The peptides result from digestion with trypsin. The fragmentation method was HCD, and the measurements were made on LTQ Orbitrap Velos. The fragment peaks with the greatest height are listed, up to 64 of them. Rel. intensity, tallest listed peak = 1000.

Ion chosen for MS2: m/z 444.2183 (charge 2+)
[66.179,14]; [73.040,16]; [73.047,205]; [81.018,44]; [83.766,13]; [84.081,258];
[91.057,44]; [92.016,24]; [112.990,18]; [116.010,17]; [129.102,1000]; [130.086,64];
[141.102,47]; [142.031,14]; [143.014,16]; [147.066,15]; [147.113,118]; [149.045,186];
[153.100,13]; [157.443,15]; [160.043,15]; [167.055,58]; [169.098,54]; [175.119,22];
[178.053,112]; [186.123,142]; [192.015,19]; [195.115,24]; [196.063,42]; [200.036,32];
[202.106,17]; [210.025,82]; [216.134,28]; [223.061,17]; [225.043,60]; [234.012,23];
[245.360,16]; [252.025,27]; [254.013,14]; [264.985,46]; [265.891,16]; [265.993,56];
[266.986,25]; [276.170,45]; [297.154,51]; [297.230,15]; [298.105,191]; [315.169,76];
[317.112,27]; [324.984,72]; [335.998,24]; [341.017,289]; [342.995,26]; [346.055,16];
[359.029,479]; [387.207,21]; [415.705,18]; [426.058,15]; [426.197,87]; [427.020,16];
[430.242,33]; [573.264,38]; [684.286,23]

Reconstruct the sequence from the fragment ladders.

The precursor at m/z 444.2183, charge 2+, has a neutral mass of 886.422 Da.

Take water plus a proton (19.018) as the start and read the y series from the C-terminus:
y1 147.113: +128.095 = K
y2 298.105: +150.992 = C(+47.98)
y3 426.197: +128.092 = K
y4 573.264: +147.067 = F
What is left from the last y ion to MH+: 314.17 = a gap that may be K + W (this step gives no order)

With a proton (1.007) as the starting point, the b ladder from the N-terminus reads:
b2 186.123: +185.116 = a gap that may be G + K (this step gives no order)
b3 315.169: +129.046 = E

That gives (185.116 Da)EFKC(+47.98)K; these steps do not settle the rest.

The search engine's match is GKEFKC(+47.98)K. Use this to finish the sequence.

- GK: calculated 185.116, observed 185.116
Whole peptide: calculated 886.422 Da, measured 886.422.

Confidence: 0.90
Marked peaks: {"129.102": "y1-H2O", "84.081": "immonium K-NH3", "298.105": "y2", "186.123": "b2", "147.113": "y1", "426.197": "y3", "315.169": "b3", "130.086": "y1-NH3", "169.098": "b2-NH3", "297.154": "b3-H2O", "573.264": "y4", "684.286": "y5-H2O", "415.705": "y6++"}